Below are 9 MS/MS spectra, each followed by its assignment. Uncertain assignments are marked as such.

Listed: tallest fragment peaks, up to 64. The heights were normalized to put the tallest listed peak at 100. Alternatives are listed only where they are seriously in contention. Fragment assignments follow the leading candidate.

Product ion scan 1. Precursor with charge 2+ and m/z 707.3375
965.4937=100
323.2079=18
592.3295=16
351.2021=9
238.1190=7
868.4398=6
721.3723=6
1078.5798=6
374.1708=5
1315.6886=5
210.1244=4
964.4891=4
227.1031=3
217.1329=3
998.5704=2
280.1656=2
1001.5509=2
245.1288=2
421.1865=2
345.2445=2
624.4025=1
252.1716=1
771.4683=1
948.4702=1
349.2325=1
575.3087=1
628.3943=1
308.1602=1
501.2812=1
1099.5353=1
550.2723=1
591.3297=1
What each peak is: y4 592.3295, y5 +E 721.3723, y6 +F 868.4398, y7 +P 965.4937, y8 +L 1078.5798, y4-17 575.3087, y7-17 948.4702, b3-98 238.1190, b4-98 351.2021, internal PF-28 217.1329, internal EP 227.1031, internal PF 245.1288, internal PFE 374.1708
Proposed peptide: AS(ph)PLPFEPWQR(+6)
Match probability: 0.99
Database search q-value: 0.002; Stretches of unproven order: A1-P3, P8-R11

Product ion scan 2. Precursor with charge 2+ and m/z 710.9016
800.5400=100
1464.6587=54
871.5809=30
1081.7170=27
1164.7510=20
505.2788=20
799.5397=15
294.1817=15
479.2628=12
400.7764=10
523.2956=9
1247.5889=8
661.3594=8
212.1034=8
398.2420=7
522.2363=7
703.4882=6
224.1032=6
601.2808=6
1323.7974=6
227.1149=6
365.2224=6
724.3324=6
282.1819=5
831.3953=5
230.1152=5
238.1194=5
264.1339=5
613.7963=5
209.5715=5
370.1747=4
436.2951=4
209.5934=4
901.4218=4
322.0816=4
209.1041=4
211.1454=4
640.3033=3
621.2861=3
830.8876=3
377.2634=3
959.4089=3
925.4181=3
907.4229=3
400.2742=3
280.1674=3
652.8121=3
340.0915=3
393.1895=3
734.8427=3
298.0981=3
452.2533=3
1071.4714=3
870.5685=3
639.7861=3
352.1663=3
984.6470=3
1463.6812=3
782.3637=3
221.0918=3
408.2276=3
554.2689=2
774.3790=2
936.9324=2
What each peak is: y3 +PVR(+6) 377.2634, y6 +PPK(+4) 703.4882, y7 +P 800.5400, y7^2 400.7764, y8 +A 871.5809, y8^2 436.2951, y9 +L 984.6470, y10 +P 1081.7170, b3 +GTT(ph) 340.0915, y11-98 1164.7510, b3-18 322.0816, b5-98 452.2533, b6-98 523.2956, internal PL 211.1454, internal PLA 282.1819
Proposed peptide: GTT(ph)PLAPPPK(+4)PVR(+6)
Match probability: 0.90
Runners-up: GT(ph)TPLAPPPK(+4)PVR(+6) 0.05
Stretches of unproven order: G1-T3, P8-K10, P11-R13

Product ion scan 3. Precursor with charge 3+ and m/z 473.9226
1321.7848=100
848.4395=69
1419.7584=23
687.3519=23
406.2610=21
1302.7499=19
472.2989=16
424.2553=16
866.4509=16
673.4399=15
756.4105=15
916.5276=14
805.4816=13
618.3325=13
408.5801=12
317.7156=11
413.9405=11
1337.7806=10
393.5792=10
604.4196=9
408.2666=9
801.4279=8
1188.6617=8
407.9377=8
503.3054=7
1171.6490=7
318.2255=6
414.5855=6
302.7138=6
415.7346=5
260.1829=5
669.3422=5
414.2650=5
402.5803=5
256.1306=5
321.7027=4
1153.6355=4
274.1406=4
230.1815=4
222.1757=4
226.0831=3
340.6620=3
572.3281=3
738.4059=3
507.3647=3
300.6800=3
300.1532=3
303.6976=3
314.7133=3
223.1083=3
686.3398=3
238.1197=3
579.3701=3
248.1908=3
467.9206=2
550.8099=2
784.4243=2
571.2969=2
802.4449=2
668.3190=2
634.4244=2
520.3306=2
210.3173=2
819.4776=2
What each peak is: y2 +AK(+4) 222.1757, y4 +PS 406.2610, y6^2 +PK(+4) 318.2255, b2 +R(+6)P 260.1829, b5 +ATA 503.3054, b6 +D 618.3325, y8-98 819.4776, b7-98 687.3519, b9-98 916.5276, b11-98^2 550.8099, b12-98 1171.6490, precursor-18^3 467.9206, precursor 1419.7584
Proposed peptide: R(+6)PATADS(ph)PK(+4)PSAK(+4)
Match probability: 0.99
Stretches of unproven order: R1-P2, A3-A5, P8-K9, P10-S11, A12-K13

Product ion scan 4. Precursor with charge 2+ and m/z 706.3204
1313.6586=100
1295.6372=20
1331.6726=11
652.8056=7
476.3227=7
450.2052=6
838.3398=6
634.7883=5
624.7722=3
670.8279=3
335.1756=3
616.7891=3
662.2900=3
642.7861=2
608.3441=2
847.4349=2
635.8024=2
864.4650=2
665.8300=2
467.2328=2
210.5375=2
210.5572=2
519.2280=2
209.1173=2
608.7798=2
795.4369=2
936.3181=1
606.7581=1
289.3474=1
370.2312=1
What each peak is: y3 +K(+4)YR(+6) 476.3227, y6 +FGD 795.4369, b3 +R(+6)GD 335.1756, b4 +D 450.2052, b8 936.3181, y7-98 864.4650, b5-98 519.2280, b8-98 838.3398
Proposed peptide: R(+6)GDDS(ph)FGDK(+4)YR(+6)
Match probability: 0.90
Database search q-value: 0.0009; Stretches of unproven order: R1-D3, F6-D8, K9-R11

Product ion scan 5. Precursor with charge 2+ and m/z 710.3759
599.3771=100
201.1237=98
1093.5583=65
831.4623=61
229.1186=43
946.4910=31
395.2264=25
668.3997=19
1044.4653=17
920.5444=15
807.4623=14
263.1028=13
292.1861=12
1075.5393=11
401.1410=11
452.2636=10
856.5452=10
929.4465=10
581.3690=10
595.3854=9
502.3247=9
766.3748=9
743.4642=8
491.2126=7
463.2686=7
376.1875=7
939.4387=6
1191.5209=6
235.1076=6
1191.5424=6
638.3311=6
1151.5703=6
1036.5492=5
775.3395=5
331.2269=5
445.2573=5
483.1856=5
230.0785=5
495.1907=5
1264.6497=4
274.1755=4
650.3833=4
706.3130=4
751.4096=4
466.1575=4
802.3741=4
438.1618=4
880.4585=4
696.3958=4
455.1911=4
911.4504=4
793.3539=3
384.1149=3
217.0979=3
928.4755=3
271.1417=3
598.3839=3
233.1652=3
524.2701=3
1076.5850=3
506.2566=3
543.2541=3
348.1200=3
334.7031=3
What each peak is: y3 +PM(ox)K(+4) 395.2264, y4 +E 524.2701, y7 +GLL 807.4623, y8 +I 920.5444, b2 +DN 230.0785, b4 +NG 401.1410, y3-64 331.2269, y4-18 506.2566, y7-64 743.4642, y8-64 856.5452, y8-17^2 452.2636, b4-17 384.1149, b5-17 483.1856, b8-17 766.3748
Proposed peptide: DNNGVIGLLEPM(ox)K(+4)
Match probability: 0.85
Stretches of unproven order: D1-N2, N3-G4, G7-L9, P11-K13

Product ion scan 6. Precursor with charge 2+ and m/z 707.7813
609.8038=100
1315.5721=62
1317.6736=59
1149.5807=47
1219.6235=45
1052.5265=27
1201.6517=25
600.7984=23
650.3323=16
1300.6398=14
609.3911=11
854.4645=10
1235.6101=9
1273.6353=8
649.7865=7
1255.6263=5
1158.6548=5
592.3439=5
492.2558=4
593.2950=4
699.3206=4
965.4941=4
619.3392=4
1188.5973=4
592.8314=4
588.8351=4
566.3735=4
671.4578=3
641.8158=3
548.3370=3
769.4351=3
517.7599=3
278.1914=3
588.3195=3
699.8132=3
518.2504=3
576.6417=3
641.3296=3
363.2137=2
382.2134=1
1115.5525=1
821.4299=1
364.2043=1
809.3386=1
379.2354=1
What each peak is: y6^2 363.2137, y7 +E 854.4645, y8^2 +E 492.2558, y8-18 965.4941, y9-98 1052.5265, y10-98 1149.5807
Proposed peptide: S(ph)PS(ph)EER(+6)GHSTR(+6)
Match probability: 0.98
Stretches of unproven order: S1-S3, R6-R11

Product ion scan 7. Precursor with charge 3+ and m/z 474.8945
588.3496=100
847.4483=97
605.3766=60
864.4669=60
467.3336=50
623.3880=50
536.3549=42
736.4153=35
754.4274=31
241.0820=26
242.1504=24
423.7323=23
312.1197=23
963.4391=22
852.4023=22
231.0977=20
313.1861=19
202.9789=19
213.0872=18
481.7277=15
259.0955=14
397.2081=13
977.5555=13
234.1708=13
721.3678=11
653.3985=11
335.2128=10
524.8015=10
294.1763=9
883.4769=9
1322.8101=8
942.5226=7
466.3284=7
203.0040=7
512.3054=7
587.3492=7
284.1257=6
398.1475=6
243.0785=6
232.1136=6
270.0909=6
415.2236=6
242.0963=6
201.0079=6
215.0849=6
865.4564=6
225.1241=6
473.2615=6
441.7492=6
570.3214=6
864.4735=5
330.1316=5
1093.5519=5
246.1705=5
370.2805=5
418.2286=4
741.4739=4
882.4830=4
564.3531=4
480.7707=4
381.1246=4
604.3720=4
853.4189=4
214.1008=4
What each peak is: y3 +GR(+6)K(+4) 370.2805, y4 +P 467.3336, y4^2 234.1708, y6 +SS(ph) 721.3678, y7 +M 852.4023, y9 +LQ 1093.5519, b2 +EE 259.0955, b3 +A 330.1316, y5-98 536.3549, y6-98 623.3880, y7-98 754.4274, y8-98 882.4830, y8-17 963.4391, y8-98^2 441.7492, y8-18^2 481.7277, b2-18 241.0820, b3-18 312.1197, a2 231.0977, internal ALQ 313.1861, y7 iso1 853.4189
Proposed peptide: EEALQMSS(ph)PGR(+6)K(+4)
Match probability: 0.95
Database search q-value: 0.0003; Stretches of unproven order: L4-Q5, S7-S8, G10-K12

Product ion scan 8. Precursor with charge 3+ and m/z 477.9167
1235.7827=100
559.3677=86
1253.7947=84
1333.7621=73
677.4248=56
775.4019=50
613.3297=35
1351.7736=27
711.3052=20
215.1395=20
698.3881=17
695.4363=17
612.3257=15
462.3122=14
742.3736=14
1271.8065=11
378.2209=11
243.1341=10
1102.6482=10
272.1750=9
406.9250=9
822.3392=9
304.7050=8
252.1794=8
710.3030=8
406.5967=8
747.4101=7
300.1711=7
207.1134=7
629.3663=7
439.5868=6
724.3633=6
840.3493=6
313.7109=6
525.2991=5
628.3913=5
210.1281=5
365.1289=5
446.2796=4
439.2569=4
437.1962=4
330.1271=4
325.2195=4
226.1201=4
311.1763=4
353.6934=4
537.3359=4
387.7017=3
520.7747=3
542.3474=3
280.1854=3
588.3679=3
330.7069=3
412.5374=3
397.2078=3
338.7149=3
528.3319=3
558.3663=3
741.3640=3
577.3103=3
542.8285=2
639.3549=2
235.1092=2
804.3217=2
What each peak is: y4 462.3122, y5 +P 559.3677, y5^2 280.1854, b2 +R(+6)S(ph) 330.1271, b5^2 +LTR(+6) 353.6934, b6^2 +S(ph) 437.1962, y5-17 542.3474, y6-98 628.3913, b4-98 446.2796, b5-98^2 304.7050, b6-98 775.4019, b9-98^2 520.7747, b10-98^2 577.3103
Proposed peptide: R(+6)S(ph)LTR(+6)S(ph)PPAIR(+6)
Match probability: 0.80
Runners-up: R(+6)SLT(ph)R(+6)S(ph)PPAIR(+6) 0.20

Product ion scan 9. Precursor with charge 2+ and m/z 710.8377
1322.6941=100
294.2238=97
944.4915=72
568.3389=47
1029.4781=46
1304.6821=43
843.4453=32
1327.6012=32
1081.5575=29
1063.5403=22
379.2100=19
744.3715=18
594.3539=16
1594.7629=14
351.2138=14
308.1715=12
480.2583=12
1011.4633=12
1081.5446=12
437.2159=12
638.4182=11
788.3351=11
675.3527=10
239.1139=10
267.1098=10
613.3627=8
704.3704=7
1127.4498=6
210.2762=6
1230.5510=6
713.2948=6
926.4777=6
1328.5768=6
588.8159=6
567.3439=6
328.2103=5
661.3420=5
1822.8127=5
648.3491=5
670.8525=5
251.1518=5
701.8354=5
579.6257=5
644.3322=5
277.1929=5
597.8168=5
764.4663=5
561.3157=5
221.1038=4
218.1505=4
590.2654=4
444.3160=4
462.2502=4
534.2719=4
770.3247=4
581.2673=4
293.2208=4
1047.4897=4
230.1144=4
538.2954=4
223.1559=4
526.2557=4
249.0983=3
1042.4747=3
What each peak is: y2 +IR(+6) 294.2238, y4 +ED 538.2954, y5 +H 675.3527, y8 +TVS(ph) 1042.4747, y9^2 +H 590.2654, b4 379.2100, b5 +T 480.2583, b10 1127.4498, y6-98 744.3715, y7-98 843.4453, y8-98 944.4915, y9-98 1081.5446, y9-18^2 581.2673, y10-98^2 597.8168, b5-18 462.2502, b6-18 561.3157, b7-98 648.3491, b10-98 1029.4781, a4 351.2138, precursor-18^2 701.8354, internal HT-18 221.1038, internal LH-28 223.1559, internal HT 239.1139, internal HE-18 249.0983, internal LH 251.1518, internal HE 267.1098
Proposed peptide: GALHTVS(ph)HEDIR(+6)
Match probability: 0.99
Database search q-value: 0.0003; Stretches of unproven order: G1-L3, V6-S7, E9-D10, I11-R12

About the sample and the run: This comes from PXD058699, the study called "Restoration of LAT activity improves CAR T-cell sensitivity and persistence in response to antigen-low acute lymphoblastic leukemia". Organism(s): Homo sapiens. Protease used: trypsin. Data acquired on Q Exactive HF-X. Fragments with a clear isotope pattern were recalculated as singly charged ions.